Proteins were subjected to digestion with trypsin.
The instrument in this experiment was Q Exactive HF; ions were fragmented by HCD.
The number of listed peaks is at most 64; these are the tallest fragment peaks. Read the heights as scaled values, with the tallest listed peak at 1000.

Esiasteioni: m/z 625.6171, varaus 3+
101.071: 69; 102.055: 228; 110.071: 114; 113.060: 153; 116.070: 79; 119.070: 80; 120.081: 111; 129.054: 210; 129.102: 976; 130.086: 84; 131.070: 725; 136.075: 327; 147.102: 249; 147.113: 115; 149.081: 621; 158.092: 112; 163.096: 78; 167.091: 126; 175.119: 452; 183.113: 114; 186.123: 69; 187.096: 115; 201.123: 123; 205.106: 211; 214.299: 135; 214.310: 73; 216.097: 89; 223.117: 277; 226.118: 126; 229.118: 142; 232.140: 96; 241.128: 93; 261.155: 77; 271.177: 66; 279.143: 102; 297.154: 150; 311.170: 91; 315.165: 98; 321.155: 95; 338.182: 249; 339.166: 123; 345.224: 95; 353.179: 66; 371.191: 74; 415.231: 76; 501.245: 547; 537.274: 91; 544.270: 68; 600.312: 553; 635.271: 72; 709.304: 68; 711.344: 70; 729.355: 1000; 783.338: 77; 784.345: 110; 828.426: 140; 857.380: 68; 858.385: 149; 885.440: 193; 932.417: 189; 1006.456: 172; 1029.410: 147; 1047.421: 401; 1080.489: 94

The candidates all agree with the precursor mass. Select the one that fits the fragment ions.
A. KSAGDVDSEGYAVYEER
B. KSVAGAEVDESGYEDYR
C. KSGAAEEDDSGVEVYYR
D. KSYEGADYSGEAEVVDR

Option C. Matched ions (b and y): 1 for A, 2 for B, 10 for C and 1 for D.

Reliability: 99%
Fragment annotation:
mz,ion
102.055,immonium E
136.075,immonium Y
158.092,y1-NH3
175.119,y1
216.097,internal SGA
321.155,y2-NH3
338.182,y2
415.231,b5
501.245,y3
544.270,b6
600.312,y4
711.344,y5-H2O
729.355,y5
828.426,y6
885.440,y7
1029.410,b11-H2O
1047.421,b11